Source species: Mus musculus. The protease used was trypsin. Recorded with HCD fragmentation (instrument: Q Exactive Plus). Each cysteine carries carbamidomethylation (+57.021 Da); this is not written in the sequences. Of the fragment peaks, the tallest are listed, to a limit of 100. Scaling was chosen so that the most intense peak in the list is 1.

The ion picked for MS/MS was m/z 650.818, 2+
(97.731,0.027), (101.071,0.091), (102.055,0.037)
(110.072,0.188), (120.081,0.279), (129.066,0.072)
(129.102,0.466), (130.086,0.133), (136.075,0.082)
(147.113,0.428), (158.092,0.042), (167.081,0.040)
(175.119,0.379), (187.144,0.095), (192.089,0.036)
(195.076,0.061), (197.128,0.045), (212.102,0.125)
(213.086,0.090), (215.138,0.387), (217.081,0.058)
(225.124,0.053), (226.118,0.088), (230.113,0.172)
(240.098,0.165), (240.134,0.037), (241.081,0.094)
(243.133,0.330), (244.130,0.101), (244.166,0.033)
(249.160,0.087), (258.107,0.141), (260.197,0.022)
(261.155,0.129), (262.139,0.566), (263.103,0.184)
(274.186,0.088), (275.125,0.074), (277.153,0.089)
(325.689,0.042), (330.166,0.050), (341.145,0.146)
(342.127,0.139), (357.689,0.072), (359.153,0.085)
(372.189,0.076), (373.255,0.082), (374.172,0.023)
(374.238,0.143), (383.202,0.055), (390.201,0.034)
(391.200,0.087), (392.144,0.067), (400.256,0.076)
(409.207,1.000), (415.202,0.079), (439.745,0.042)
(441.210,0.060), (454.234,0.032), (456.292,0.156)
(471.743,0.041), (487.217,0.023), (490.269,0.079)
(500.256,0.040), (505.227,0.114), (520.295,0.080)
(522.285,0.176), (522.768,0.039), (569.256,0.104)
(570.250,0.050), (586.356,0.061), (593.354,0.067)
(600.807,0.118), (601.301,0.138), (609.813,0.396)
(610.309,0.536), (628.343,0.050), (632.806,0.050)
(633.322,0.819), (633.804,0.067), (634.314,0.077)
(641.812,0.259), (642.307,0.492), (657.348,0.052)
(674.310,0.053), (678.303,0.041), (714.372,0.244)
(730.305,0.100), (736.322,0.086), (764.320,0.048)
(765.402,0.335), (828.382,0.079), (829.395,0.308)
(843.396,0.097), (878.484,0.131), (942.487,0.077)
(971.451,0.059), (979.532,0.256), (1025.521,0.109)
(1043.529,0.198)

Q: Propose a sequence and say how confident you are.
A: QETLDGHM(+15.99)VVR
ID confidence: almost certain

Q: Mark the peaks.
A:
y1 175.119
y2 274.186
y3 373.255
y4 520.295
y5 657.348
y6 714.372
y6(2+) 357.689
y7 829.395
y7(2+) 415.202
y8 942.487
y8(2+) 471.743
y9 1043.529
b2 258.107
b3 359.153
y1-17 158.092
y4-64 456.292
y5-64 593.354
y6-64(2+) 325.689
y7-64 765.402
y7-64(2+) 383.202
y8-64 878.484
y8-64(2+) 439.745
y9-64 979.532
y9-18 1025.521
b2-18 240.098
b2-17 241.081
b3-18 341.145
b3-17 342.127
b5-18 569.256
b7-17 764.320
b9-18(2+) 505.227
a1 101.071
a2 230.113
precursor-18(2+) 641.812
precursor-17(2+) 642.307
internal TLD 330.166
imm(E) 102.055
imm(H) 110.072